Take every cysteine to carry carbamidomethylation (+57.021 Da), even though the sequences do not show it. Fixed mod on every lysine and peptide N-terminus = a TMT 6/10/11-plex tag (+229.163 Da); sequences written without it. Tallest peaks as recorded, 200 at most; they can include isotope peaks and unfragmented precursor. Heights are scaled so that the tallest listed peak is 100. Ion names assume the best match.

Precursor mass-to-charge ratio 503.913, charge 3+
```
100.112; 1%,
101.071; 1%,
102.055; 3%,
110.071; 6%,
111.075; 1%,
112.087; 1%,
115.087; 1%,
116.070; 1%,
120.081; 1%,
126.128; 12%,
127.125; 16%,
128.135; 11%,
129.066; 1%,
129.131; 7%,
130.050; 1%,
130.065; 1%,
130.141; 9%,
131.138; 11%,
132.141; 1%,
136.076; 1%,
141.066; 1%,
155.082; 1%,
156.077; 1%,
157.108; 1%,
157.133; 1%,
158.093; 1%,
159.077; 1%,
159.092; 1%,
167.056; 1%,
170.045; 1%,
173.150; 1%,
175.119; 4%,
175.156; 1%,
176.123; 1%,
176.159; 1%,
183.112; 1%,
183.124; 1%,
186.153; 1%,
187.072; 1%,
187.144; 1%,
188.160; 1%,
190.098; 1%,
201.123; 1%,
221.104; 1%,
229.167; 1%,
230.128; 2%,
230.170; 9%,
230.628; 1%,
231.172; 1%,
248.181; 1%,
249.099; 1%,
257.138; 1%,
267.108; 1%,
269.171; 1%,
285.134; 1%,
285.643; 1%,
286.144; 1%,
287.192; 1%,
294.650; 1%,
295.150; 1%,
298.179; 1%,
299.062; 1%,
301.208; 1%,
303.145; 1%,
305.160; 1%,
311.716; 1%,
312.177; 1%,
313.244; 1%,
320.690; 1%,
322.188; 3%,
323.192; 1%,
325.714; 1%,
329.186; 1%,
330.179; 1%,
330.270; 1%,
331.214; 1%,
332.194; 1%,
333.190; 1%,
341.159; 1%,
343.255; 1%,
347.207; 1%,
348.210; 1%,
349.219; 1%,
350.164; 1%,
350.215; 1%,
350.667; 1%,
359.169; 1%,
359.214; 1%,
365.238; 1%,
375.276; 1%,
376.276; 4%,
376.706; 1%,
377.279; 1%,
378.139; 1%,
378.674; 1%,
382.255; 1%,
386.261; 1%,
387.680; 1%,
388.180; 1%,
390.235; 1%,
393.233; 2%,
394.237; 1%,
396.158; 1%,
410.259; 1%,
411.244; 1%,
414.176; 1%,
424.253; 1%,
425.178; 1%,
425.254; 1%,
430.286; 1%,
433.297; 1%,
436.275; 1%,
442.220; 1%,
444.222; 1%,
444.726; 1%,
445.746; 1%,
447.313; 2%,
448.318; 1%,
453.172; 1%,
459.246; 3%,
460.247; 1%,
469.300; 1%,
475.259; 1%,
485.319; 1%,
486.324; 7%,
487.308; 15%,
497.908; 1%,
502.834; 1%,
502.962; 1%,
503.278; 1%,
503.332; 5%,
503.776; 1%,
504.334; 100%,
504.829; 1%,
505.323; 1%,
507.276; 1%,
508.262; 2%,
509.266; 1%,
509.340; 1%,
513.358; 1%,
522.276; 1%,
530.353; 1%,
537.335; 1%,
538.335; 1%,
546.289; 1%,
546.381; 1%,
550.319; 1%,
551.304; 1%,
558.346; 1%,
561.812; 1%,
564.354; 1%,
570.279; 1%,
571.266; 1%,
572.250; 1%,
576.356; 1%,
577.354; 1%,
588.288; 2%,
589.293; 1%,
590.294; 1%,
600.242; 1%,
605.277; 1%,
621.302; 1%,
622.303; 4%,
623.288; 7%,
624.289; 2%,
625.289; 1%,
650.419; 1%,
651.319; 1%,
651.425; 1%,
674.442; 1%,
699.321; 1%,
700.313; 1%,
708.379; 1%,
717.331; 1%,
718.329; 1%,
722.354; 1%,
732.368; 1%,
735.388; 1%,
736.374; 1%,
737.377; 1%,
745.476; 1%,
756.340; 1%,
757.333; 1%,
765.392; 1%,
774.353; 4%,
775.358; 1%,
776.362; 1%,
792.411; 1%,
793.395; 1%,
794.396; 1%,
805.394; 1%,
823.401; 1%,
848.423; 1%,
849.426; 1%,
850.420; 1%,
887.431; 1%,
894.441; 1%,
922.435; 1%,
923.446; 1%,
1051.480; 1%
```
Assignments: 127.125: tag reporter, 126.128: tag reporter, 131.138: tag reporter, 128.135: tag reporter, 230.170: cleaved tag, 130.141: tag reporter, 623.288: b3, 129.131: tag reporter, 110.071: Imm-H, 774.353: y6, 175.119: y1, 102.055: Imm-E, 322.188: y2, 459.246: y3, 588.288: y4, 508.262: b2, 624.289: b3 isotope, 393.233: b1, 230.128: y3++, 775.358: y6 isotope, 793.395: b5, 285.643: y4-H2O++, 717.331: y5, 136.076: Imm-Y, 387.680: y6++, 589.293: y4 isotope, 120.081: Imm-F, 158.093: y1-NH3, 350.164: y5-H2O++, 570.279: y4-H2O, 442.220: y3-NH3, 460.247: y3 isotope, 736.374: b4, 453.172: int(GEEH), 365.238: a1, 509.266: b2 isotope, 112.087: Imm-R-NH3, 756.340: y6-H2O, 305.160: y2-NH3, 757.333: y6-NH3, 230.628: y3++ isotope, 776.362: y6 2nd isotope, 718.329: y5 isotope, 286.144: y4-H2O++ isotope, 231.172: cleaved tag isotope, 388.180: y6++ isotope, 794.396: b5 isotope, 922.435: b6, 444.222: y7++, 323.192: y2 isotope, 571.266: y4-NH3, 294.650: y4++, 625.289: b3 2nd isotope, 394.237: b1 isotope, 699.321: y5-H2O, 176.123: y1 isotope, 605.277: b3-H2O, 887.431: y7, 111.075: Imm-H isotope, 350.667: y5-H2O++ isotope, 444.726: y7++ isotope, 132.141: tag reporter isotope, 359.169: y5++, 737.377: b4 isotope, 1051.480: b7, 708.379: a4, 894.441: a6, 414.176: int(EHF), 295.150: y4++ isotope, 923.446: b6 isotope, 157.108: y1-H2O, 590.294: y4 2nd isotope, 497.908: p-H2O+++, 378.674: y6-H2O++
Peptide matches:
1. YN[+0.9840]DLGEEHFR - high, 98%
Modifications: deamidation on N2
Formula: C64[13C]4H97N16[15N]O22
Theoretical neutral mass: 1508.7099 Da
Bonds covered: 9 of 9
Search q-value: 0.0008
Source protein: Albumin (ALB, P49822)
Species: Canis lupus
Measured neutral mass: 1508.717 Da

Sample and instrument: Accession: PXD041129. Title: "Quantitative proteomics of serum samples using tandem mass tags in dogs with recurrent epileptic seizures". Material from Canis lupus was analysed. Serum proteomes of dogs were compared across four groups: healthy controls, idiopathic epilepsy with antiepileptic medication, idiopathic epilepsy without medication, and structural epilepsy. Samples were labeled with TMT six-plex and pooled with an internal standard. Sample details: material: serum. Peptides were generated by digestion with trypsin. The spectra were recorded on Q Exactive.